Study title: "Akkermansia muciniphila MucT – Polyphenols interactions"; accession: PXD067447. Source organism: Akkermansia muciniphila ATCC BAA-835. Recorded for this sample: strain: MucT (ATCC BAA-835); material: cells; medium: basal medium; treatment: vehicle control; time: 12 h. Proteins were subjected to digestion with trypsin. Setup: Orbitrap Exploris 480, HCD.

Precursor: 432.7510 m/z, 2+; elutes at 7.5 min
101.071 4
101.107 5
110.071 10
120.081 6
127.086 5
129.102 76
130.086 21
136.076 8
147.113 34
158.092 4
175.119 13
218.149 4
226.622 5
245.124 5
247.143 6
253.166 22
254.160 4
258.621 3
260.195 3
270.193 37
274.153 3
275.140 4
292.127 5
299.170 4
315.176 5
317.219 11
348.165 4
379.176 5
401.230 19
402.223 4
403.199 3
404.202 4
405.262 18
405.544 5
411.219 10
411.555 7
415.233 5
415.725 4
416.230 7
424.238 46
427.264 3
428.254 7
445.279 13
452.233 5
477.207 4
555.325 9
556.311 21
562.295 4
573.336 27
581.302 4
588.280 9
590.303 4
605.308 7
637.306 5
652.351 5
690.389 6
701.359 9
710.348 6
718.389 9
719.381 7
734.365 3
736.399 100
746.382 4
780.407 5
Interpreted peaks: {"y_1": 147.113, "y_2": 260.195, "y_3": 317.219, "y_4": 445.279, "y_5": 573.336, "y_6": 736.399, "b_5": 605.308, "b_6": 718.389, "y_1-H2O": 129.102, "y_1-NH3": 130.086, "y_4-H2O": 427.264, "y_4-NH3": 428.254, "y_5-NH3": 556.311, "b_2-H2O": 274.153, "b_2-NH3": 275.140, "b_3-NH3": 403.199, "b_5-NH3": 588.280, "b_6-NH3": 701.359, "a_1": 101.107, "prec-NH3^2": 424.238, "internal YQ": 292.127, "internal QGL": 299.170, "internal YQQG": 477.207, "Imm-Q": 101.071, "Imm-Y": 136.076}
Candidate: KYQQGLK
Reliability: very strong, 99%
Modifications: none | Elemental formula: C39H65N11O11 | Calculated mass: 863.4865 Da | Mass error: +1.1 ppm | Matched intensity: 60% | Bonds covered: 6 of 6 | Protein: TPR repeat-containing protein (Amuc_0466, B2UNJ2) | Protein positions: 53-59 | Taxon: Akkermansia muciniphila | Measured neutral mass: 863.487 Da